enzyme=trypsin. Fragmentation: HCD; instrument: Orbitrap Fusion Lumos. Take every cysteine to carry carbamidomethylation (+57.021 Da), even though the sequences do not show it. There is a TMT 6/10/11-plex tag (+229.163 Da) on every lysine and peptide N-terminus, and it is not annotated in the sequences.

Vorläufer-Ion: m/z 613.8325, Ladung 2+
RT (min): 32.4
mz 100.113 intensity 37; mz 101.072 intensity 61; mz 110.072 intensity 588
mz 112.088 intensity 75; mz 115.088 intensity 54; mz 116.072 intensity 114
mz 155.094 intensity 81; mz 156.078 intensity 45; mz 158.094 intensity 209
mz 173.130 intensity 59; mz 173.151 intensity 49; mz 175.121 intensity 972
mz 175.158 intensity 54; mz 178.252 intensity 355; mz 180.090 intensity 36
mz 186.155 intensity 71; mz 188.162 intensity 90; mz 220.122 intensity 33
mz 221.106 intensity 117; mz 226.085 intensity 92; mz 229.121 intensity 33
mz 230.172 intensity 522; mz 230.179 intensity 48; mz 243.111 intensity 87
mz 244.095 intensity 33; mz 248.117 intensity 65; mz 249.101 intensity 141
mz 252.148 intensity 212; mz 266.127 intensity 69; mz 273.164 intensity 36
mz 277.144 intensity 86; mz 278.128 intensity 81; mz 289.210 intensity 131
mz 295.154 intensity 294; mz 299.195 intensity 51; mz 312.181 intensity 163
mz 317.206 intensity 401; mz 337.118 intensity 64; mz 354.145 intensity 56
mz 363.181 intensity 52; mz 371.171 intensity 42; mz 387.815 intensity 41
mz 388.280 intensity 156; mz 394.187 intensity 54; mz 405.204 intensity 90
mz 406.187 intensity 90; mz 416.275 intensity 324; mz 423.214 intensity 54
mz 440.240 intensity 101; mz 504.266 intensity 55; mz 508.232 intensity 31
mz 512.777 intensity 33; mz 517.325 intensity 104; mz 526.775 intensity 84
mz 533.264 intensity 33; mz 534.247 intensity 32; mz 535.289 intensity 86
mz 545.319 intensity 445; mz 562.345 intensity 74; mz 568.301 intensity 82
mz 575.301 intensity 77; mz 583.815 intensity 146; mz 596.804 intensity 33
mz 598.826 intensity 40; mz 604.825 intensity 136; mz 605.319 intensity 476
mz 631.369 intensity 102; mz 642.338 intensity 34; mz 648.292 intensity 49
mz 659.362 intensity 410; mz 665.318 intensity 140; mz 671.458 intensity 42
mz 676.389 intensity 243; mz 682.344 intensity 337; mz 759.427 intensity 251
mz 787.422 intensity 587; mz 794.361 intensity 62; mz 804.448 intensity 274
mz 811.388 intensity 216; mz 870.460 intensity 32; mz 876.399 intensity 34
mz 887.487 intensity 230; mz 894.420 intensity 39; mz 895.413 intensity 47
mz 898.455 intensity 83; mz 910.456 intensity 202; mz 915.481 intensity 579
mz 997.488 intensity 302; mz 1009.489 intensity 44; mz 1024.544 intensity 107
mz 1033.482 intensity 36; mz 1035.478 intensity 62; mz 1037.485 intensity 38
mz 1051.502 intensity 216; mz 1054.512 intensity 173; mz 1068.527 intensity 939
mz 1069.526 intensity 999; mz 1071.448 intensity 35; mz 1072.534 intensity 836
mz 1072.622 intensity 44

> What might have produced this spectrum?
SVENQQHR
Probability: 99%

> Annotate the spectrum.
101.072,Q immonium
110.072,H immonium
112.088,R-NH3 immonium
158.094,y1-NH3
175.121,y1
226.085,int(EN-H2O)
229.121,int(VE)
230.172,intact tag
243.111,int(NQ)
244.095,int(EN)
266.127,int(QH)
289.210,a1
295.154,y2-NH3
312.181,y2
317.206,b1
371.171,int(NQQ)
388.280,a2
394.187,int(QQH)
416.275,b2
423.214,y3-NH3
440.240,y3
508.232,int(NQQH)
517.325,a3
526.775,b7^2
545.319,b3
568.301,y4
604.825,precursor-H2O^2
605.319,precursor-NH3^2
631.369,a4
642.338,b4-NH3
659.362,b4
665.318,y5-NH3
682.344,y5
759.427,a5
787.422,b5
794.361,y6-NH3
811.388,y6
887.487,a6
898.455,b6-NH3
910.456,y7
915.481,b6